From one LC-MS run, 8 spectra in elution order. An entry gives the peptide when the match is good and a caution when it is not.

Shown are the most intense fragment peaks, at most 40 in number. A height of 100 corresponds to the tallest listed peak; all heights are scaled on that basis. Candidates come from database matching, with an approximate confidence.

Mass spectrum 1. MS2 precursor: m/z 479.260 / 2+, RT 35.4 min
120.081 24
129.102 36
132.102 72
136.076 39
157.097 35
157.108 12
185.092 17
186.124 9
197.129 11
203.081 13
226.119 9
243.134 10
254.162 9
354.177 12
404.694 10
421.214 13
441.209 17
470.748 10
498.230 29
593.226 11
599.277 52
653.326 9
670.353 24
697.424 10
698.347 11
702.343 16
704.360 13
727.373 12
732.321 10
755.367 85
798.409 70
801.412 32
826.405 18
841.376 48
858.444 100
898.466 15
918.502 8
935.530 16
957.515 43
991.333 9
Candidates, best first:
1. QPSQASRAL (50%)
2. VGQQARDAL (5%)
More than one sequence is compatible with the scan.
Observed mass: 956.505 Da
Assigned peaks (top candidate): y1 at 132.102 | b2 at 226.119 | b4 at 441.209 | b6 at 599.277 | prec-17(2+) at 470.748 | prec at 957.515
Likely interfering peptide: RPEDTVGAL (2+, m/z 479.25): b2 at 254.162 | b4 at 498.230 | b6 at 698.347 | b7 at 755.367 | b8 at 826.405

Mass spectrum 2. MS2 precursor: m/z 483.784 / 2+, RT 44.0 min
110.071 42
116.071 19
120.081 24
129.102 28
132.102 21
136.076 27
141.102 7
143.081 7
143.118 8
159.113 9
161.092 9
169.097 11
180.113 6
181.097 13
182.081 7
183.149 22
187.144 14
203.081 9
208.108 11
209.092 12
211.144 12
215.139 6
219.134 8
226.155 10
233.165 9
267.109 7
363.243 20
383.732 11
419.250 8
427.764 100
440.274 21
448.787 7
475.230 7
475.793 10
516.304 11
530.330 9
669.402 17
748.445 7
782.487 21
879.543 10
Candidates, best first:
1. QPPKPLSSL (80%)
Observed mass: 965.553 Da
Assigned peaks: y1 at 132.102 | y2 at 219.134 | y4 at 419.250 | y5 at 516.304 | b2-18 at 208.108 | b2-17 at 209.092

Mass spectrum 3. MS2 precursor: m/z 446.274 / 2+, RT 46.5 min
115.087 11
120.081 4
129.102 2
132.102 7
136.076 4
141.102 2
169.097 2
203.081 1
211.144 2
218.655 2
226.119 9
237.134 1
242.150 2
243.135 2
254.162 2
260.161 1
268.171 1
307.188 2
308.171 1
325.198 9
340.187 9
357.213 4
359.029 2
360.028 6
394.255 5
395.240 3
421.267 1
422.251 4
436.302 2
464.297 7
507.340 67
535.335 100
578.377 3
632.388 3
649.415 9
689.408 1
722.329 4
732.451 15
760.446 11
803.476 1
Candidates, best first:
1. APRPLPQL (95%)
Modifications: none
Intensity explained: 83%
Source protein: Rho GTPase-activating protein 9 (ARHGAP9, Q9BRR9)
Observed mass: 890.533 Da
Assigned peaks: y1 at 132.102 | y2 at 260.161 | y3 at 357.213 | b2 at 169.097 | b3 at 325.198 | b4 at 422.251 | b5 at 535.335 | b5(2+) at 268.171 | b6 at 632.388 | b7 at 760.446 | y2-18 at 242.150 | y2-17 at 243.135 | y3-17 at 340.187 | y7-17 at 803.476 | b3-18 at 307.188 | b3-17 at 308.171 | a2 at 141.102 | a4 at 394.255 | a5 at 507.340 | a7 at 732.451 | int(PL) at 211.144 | int(PQ) at 226.119 | int(PR) at 254.162 | int(PRPL) at 464.297 | int(PRPLPQ) at 689.408

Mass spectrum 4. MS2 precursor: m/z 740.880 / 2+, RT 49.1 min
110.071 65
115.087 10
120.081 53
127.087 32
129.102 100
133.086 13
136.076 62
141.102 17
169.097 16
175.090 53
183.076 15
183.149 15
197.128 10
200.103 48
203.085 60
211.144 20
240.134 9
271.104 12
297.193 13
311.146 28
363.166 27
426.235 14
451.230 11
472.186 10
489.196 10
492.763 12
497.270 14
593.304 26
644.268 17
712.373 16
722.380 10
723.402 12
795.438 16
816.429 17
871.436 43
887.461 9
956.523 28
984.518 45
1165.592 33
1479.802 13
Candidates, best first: not identified
Observed mass: 1479.745 Da

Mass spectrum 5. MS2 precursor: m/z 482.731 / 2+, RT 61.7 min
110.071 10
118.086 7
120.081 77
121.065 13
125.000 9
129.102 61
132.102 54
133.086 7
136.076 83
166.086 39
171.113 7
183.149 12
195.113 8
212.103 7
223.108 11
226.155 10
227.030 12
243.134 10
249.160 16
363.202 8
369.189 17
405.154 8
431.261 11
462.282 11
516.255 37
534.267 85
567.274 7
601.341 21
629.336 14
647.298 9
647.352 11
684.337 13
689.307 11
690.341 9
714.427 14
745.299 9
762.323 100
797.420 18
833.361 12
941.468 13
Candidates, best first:
1. RPDFMDAL (90%)
Modifications: none
Intensity explained: 35%
Source protein: Phosphatidylinositol 4,5-bisphosphate 3-kinase catalytic subunit alpha isoform (PIK3CA, P42336)
Observed mass: 963.447 Da
Assigned peaks: y1 at 132.102 | b3 at 369.189 | b4 at 516.255 | b5 at 647.298 | b6 at 762.323 | b7 at 833.361 | b6-17 at 745.299 | imm F at 120.081

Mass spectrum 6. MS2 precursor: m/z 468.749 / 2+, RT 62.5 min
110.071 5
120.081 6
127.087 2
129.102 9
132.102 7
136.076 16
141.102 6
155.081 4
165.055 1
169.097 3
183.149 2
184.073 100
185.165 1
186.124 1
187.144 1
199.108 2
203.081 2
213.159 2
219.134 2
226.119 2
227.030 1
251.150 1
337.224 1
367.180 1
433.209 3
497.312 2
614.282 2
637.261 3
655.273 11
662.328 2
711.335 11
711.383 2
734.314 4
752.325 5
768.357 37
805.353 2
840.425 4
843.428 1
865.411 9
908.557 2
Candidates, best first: unidentified
Observed mass: 935.483 Da

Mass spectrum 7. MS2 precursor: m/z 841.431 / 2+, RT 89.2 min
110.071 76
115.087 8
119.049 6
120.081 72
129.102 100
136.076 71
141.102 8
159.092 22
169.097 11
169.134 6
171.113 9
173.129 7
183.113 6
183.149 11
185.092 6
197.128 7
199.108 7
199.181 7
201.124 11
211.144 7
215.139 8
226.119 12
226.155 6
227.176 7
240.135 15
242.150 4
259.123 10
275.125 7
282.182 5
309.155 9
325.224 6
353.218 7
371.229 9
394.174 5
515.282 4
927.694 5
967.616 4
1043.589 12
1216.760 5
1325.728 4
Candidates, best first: unidentified
Observed mass: 1680.847 Da

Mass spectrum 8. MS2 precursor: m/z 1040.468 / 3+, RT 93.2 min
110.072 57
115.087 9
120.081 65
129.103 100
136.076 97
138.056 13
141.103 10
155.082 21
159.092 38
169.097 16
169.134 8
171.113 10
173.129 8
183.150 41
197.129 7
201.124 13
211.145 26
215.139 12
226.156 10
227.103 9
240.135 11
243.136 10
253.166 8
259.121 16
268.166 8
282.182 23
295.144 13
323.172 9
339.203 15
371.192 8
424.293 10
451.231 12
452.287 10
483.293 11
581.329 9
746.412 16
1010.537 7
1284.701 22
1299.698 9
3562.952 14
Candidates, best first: no reliable match
Observed mass: 3118.382 Da

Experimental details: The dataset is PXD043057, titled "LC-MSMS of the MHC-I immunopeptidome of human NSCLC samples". The sample derives from Homo sapiens. Digestion protocol: none (no protease). Spectrometer: orbitrap.